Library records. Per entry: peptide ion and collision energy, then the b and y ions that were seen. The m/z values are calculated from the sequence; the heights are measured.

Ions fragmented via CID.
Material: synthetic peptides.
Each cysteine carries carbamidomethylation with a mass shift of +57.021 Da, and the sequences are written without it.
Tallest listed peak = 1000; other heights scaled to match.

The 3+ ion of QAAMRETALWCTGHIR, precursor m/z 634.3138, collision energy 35
200.103, 3 (b2) | 213.135, 23 (y3^2) | 271.140, 56 (b3) | 288.203, 69 (y2)
292.169, 44 (y5^2) | 344.166, 105 (b6^2) | 372.185, 180 (y6^2) | 402.181, 454 (b4)
425.262, 101 (y3) | 430.208, 53 (b8^2) | 465.224, 350 (y7^2) | 482.283, 322 (y4)
486.750, 110 (b9^2) | 521.766, 214 (y8^2) | 558.282, 28 (b5) | 579.790, 106 (b10^2)
583.331, 464 (y5) | 659.805, 34 (b11^2) | 672.330, 6 (y11^2) | 687.324, 42 (b6)
710.329, 48 (b12^2) | 743.362, 568 (y6) | 750.380, 34 (y12^2) | 788.372, 1000 (b7)
807.369, 141 (b14^2) | 815.901, 50 (y13^2) | 851.419, 320 (y14^2) | 859.409, 105 (b8)
863.911, 108 (b15^2) | 929.441, 280 (y7) | 972.493, 338 (b9) | 1042.525, 31 (y8)
1113.562, 12 (y9) | 1158.572, 41 (b10) | 1214.610, 13 (y10) | 1318.603, 13 (b11)
1419.651, 5 (b12)

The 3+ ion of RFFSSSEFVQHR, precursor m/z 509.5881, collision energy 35
156.593, 38 (y2^2) | 175.119, 98 (y1) | 220.622, 41 (y3^2) | 226.126, 26 (b3^2)
270.156, 111 (y4^2) | 304.177, 37 (b2) | 312.178, 285 (y2) | 313.158, 50 (b5^2)
343.690, 410 (y5^2) | 408.212, 78 (y6^2) | 421.196, 65 (b7^2) | 440.236, 1000 (y3)
451.245, 160 (b3) | 451.728, 146 (y7^2) | 494.730, 209 (b8^2) | 495.244, 164 (y8^2)
538.277, 89 (b4) | 539.305, 723 (y4) | 544.264, 50 (b9^2) | 608.293, 41 (b10^2)
612.294, 40 (y10^2) | 625.309, 346 (b5) | 676.823, 185 (b11^2) | 686.373, 762 (y5)
712.341, 252 (b6) | 815.416, 94 (y6) | 841.384, 907 (b7) | 902.448, 19 (y7)
988.452, 387 (b8) | 989.480, 116 (y8) | 1076.512, 4 (y9) | 1087.521, 73 (b9)
1215.579, 43 (b10) | 1223.580, 4 (y10)

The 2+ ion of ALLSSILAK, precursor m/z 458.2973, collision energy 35
147.113, 9 (y1) | 185.128, 315 (b2) | 218.150, 25 (y2) | 298.213, 126 (b3)
331.234, 21 (y3) | 366.237, 144 (y7^2) | 385.245, 44 (b4) | 422.779, 30 (y8^2)
444.318, 22 (y4) | 472.277, 6 (b5) | 531.350, 96 (y5) | 585.361, 12 (b6)
618.382, 451 (y6) | 698.445, 27 (b7) | 731.466, 1000 (y7) | 769.482, 16 (b8)
844.550, 4 (y8)

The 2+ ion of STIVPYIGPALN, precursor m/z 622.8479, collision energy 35
246.145, 20 (y2) | 302.171, 128 (b3) | 401.239, 388 (b4) | 414.235, 21 (y4)
471.256, 628 (y5) | 498.292, 34 (b5) | 584.340, 42 (y6) | 661.356, 93 (b6)
747.404, 34 (y7) | 774.440, 800 (b7) | 831.461, 12 (b8) | 844.456, 1000 (y8)
999.551, 79 (b10) | 1056.609, 5 (y10) | 1112.635, 107 (b11)

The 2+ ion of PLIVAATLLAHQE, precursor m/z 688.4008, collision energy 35
211.144, 188 (b2) | 276.119, 137 (y2) | 324.228, 372 (b3) | 406.219, 2 (y7^2)
413.178, 644 (y3) | 423.297, 307 (b4) | 477.256, 3 (y9^2) | 484.215, 754 (y4)
494.334, 390 (b5) | 550.845, 107 (b11^2) | 565.371, 405 (b6) | 583.332, 16 (y11^2)
597.299, 1000 (y5) | 614.874, 467 (b12^2) | 666.419, 313 (b7) | 710.383, 419 (y6)
779.503, 334 (b8) | 811.431, 663 (y7) | 882.468, 818 (y8) | 892.587, 552 (b9)
953.505, 916 (y9) | 963.624, 551 (b10) | 1052.573, 620 (y10) | 1100.683, 431 (b11)
1165.658, 398 (y11) | 1228.741, 28 (b12) | 1278.742, 17 (y12)

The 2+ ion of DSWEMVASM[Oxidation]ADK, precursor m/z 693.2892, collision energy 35
203.066, 2 (b2) | 262.140, 67 (y2) | 333.177, 111 (y3) | 369.179, 3 (y7^2)
389.146, 65 (b3) | 480.212, 220 (y4) | 499.220, 8 (y9^2) | 518.188, 200 (b4)
567.244, 825 (y5) | 592.260, 431 (y10^2) | 635.776, 29 (y11^2) | 638.281, 1000 (y6)
649.229, 305 (b5) | 737.350, 538 (y7) | 748.297, 550 (b6) | 819.334, 571 (b7)
868.390, 519 (y8) | 906.366, 174 (b8) | 997.433, 311 (y9) | 1053.402, 103 (b9)
1124.439, 161 (b10) | 1183.512, 27 (y10) | 1239.466, 194 (b11)

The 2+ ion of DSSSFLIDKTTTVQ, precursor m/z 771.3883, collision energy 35
246.145, 81 (y2) | 290.098, 2 (b3) | 347.193, 62 (y3) | 377.130, 7 (b4)
448.240, 54 (y4) | 453.251, 6 (y8^2) | 497.248, 3 (b9^2) | 509.793, 2 (y9^2)
524.199, 51 (b5) | 547.772, 17 (b10^2) | 549.288, 62 (y5) | 583.327, 27 (y10^2)
598.296, 11 (b11^2) | 626.843, 20 (y11^2) | 637.283, 195 (b6) | 648.820, 76 (b12^2)
670.359, 17 (y12^2) | 677.383, 138 (y6) | 698.354, 339 (b13^2) | 750.367, 288 (b7)
792.410, 590 (y7) | 865.394, 93 (b8) | 905.494, 423 (y8) | 993.489, 91 (b9)
1018.578, 252 (y9) | 1094.536, 163 (b10) | 1165.646, 47 (y10) | 1195.584, 267 (b11)
1252.678, 19 (y11) | 1296.632, 342 (b12) | 1339.710, 2 (y12) | 1395.700, 1000 (b13)

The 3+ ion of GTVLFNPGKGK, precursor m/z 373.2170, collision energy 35
147.113, 4 (y1) | 159.076, 87 (b2) | 166.618, 1 (y3^2) | 195.129, 11 (y4^2)
204.134, 3 (y2) | 243.655, 25 (y5^2) | 258.145, 57 (b3) | 300.677, 22 (y6^2)
332.229, 3 (y3) | 374.211, 12 (y7^2) | 389.251, 12 (y4) | 430.753, 658 (y8^2)
480.287, 1000 (y9^2) | 486.269, 123 (b10^2) | 486.303, 123 (y5) | 518.297, 11 (b5)
530.811, 2 (y10^2) | 600.346, 10 (y6) | 632.340, 3 (b6) | 747.415, 1 (y7)
786.414, 1 (b8)

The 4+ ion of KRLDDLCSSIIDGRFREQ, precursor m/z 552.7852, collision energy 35
171.776, 1 (b4^3) | 210.119, 1 (b5^3) | 245.801, 9 (y5^3) | 257.161, 17 (b4^2)
264.809, 1 (y6^3) | 276.119, 14 (y2) | 285.203, 8 (b2) | 290.148, 2 (y4^2)
301.157, 4 (b7^3) | 303.151, 12 (y7^3) | 314.674, 48 (b5^2) | 330.168, 5 (b8^3)
359.178, 6 (b9^3) | 368.198, 9 (y5^2) | 371.216, 71 (b6^2) | 378.540, 9 (y9^3)
396.709, 977 (y6^2) | 396.873, 977 (b10^3) | 398.287, 79 (b3) | 407.551, 15 (y10^3)
432.220, 9 (y3) | 436.562, 14 (y11^3) | 451.232, 117 (b7^2) | 454.223, 28 (y7^2)
489.905, 40 (y12^3) | 491.917, 23 (b13^3) | 494.748, 53 (b8^2) | 510.765, 174 (y8^2)
513.314, 49 (b4) | 527.600, 137 (y13^3) | 538.264, 121 (b9^2) | 543.951, 208 (b14^3)
567.307, 123 (y9^2) | 579.289, 30 (y4) | 594.806, 42 (b10^2) | 604.284, 9 (y15^3)
610.823, 153 (y10^2) | 628.341, 103 (b5) | 641.979, 24 (y16^3) | 651.348, 51 (b11^2)
654.339, 753 (y11^2) | 688.021, 1000 (b17^3) | 708.861, 562 (b12^2) | 734.354, 310 (y12^2)
735.390, 92 (y5) | 737.372, 16 (b13^2) | 741.425, 69 (b6) | 790.896, 102 (y13^2)
792.411, 27 (y6) | 815.422, 5 (b14^2) | 848.410, 32 (y14^2) | 901.456, 12 (b7)
905.923, 2 (y15^2) | 907.438, 1 (y7) | 962.465, 2 (y16^2) | 967.007, 11 (b16^2)
988.488, 4 (b8) | 1020.522, 1 (y8) | 1040.516, 2 (y17^2) | 1075.520, 1 (b9)
1133.606, 1 (y9) | 1188.604, 1 (b10) | 1307.670, 1 (y11)

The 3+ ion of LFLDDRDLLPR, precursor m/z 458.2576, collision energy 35
136.589, 1 (y2^2) | 175.119, 2 (y1) | 193.132, 1 (y3^2) | 249.674, 1 (y4^2)
261.160, 173 (b2) | 272.172, 12 (y2) | 307.187, 1 (y5^2) | 374.244, 19 (b3)
385.238, 22 (y6^2) | 385.256, 22 (y3) | 438.217, 8 (b7^2) | 442.751, 163 (y7^2)
489.271, 27 (b4) | 494.759, 9 (b8^2) | 498.340, 11 (y4) | 500.265, 164 (y8^2)
551.301, 8 (b9^2) | 556.807, 1000 (y9^2) | 604.298, 1 (b5) | 613.367, 5 (y5)
630.341, 263 (y10^2) | 760.399, 1 (b6) | 875.426, 2 (b7) | 988.510, 2 (b8)
1101.594, 1 (b9)

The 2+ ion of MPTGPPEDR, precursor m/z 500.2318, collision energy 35
175.119, 75 (y1) | 229.101, 91 (b2) | 258.624, 5 (y4^2) | 290.146, 167 (y2)
307.151, 383 (y5^2) | 330.148, 152 (b3) | 335.661, 16 (y6^2) | 386.185, 124 (y7^2)
387.170, 125 (b4) | 419.188, 13 (y3) | 434.712, 1000 (y8^2) | 484.222, 13 (b5)
516.241, 147 (y4) | 581.275, 7 (b6) | 613.294, 432 (y5) | 670.315, 382 (y6)
710.318, 124 (b7) | 771.363, 424 (y7) | 825.345, 96 (b8) | 868.416, 208 (y8)

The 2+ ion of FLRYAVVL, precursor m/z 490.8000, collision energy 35
231.170, 285 (y2) | 261.160, 14 (b2) | 326.184, 1 (b5^2) | 330.239, 21 (y3)
360.724, 1 (y6^2) | 375.719, 106 (b6^2) | 401.276, 3 (y4) | 417.261, 46 (b3)
417.266, 46 (y7^2) | 425.253, 1000 (b7^2) | 564.339, 18 (y5) | 580.324, 8 (b4)
651.361, 64 (b5) | 720.440, 52 (y6) | 750.430, 722 (b6) | 833.524, 1 (y7)
849.498, 580 (b7)